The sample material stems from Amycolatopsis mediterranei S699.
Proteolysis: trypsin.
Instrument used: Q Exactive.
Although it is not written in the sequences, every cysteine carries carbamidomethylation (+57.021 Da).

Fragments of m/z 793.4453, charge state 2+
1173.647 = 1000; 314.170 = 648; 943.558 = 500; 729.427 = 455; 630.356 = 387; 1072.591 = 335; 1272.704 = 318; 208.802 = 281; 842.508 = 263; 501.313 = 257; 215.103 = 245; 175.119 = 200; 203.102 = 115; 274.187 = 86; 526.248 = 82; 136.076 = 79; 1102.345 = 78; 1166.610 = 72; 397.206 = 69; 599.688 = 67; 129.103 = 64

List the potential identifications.
VDVVTETLVEQVVR 99%

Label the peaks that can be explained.
mz,ion
175.119,y1 +R
274.187,y2 +V
501.313,y4 +QV
630.356,y5 +E
729.427,y6 +V
842.508,y7 +L
943.558,y8 +T
1072.591,y9 +E
1173.647,y10 +T
1272.704,y11 +V
215.103,b2 +VD
314.170,b3 +V

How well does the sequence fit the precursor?
A theoretical m/z of 793.4434 puts the error at +2.4 ppm.